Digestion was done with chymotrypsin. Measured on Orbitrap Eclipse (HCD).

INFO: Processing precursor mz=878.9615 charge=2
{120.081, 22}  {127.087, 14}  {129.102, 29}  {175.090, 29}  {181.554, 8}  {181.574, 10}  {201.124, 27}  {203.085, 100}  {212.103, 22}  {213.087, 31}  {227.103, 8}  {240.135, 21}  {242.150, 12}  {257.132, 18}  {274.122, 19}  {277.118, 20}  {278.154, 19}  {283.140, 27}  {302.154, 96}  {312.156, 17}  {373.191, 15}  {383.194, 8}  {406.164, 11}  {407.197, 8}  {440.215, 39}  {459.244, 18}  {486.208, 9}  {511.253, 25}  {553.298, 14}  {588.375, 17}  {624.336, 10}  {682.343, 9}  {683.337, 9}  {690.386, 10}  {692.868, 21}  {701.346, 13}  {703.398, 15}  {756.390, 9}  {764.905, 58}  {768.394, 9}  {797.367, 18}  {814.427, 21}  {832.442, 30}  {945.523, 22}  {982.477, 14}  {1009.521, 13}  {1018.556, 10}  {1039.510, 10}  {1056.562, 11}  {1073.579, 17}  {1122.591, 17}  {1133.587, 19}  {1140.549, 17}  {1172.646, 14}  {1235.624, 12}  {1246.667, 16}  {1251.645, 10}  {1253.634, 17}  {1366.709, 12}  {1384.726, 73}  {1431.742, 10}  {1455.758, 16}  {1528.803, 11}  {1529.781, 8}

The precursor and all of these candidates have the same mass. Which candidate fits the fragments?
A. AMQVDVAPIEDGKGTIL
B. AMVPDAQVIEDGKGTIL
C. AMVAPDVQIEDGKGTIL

C (AMVAPDVQIEDGKGTIL). The counts of b and y ions that match are 5 for A, 8 for B and 12 for C.

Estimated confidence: 0.99
Annotation: b2 = 203.085 | b3 = 302.154 | y13 = 1384.726 | int(PDVQ) = 440.215 | y8 = 832.442 | a2 = 175.090 | y9 = 945.523 | y13++ = 692.868 | y8-H2O = 814.427 | int(PDV) = 312.156 | y6 = 588.375 | y10 = 1073.579 | y14 = 1455.758 | b4 = 373.191 | y7 = 703.398 | y11 = 1172.646 | int(PDVQI) = 553.298 | y13-H2O = 1366.709 | y10-NH3 = 1056.562 | int(PDVQIE) = 682.343 | int(VAPD) = 383.194